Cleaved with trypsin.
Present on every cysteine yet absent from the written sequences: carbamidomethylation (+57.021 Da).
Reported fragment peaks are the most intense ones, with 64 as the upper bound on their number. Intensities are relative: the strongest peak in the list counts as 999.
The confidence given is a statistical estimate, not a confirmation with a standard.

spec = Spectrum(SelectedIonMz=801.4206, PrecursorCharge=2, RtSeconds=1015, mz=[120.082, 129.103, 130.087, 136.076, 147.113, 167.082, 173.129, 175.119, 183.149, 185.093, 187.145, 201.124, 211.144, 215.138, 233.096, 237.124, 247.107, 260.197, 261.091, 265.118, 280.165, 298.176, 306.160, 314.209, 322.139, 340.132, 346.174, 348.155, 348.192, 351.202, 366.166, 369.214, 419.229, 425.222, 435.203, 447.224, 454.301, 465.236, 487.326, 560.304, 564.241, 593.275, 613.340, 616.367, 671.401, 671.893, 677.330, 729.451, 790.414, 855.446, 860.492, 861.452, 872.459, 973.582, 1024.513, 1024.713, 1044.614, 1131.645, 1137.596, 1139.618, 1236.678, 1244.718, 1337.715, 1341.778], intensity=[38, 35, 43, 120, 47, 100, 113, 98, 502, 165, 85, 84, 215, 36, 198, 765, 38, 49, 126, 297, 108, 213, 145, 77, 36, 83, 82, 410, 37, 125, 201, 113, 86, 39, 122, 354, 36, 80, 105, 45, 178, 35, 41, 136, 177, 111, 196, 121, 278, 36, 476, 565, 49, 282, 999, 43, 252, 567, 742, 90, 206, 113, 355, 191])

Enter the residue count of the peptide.
13 residues.

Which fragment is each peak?
y1 +R: 175.119
y2 +M: 306.160
y3 +E: 435.203
y4 +E: 564.241
y5 +I: 677.330
y6 +L: 790.414
y7 +A: 861.452
y8 +Y: 1024.513
y9 +I: 1137.596
y10 +V: 1236.678
y11 +T: 1337.715
b2 +TY: 265.118
b3 +T: 366.166
b4 +V: 465.236
b2-H2O: 247.107
b3-H2O: 348.155
b4-H2O: 447.224
b5-H2O: 560.304
a2: 237.124
internal TV-CO: 173.129
internal TV: 201.124
internal EM-CO: 233.096
internal EM: 261.091
internal TVI: 314.209
internal IYA: 348.192
Y immonium: 136.076

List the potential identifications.
TYTVIYALIEEMR, 0.90

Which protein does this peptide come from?
Translation initiation factor IF-2 (infB, P55972, Helicobacter pylori), residues 822 to 834.

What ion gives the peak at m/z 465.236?
That's b4 at m/z 465.236, in other words the first 4 residues (TYTV), charge 1+.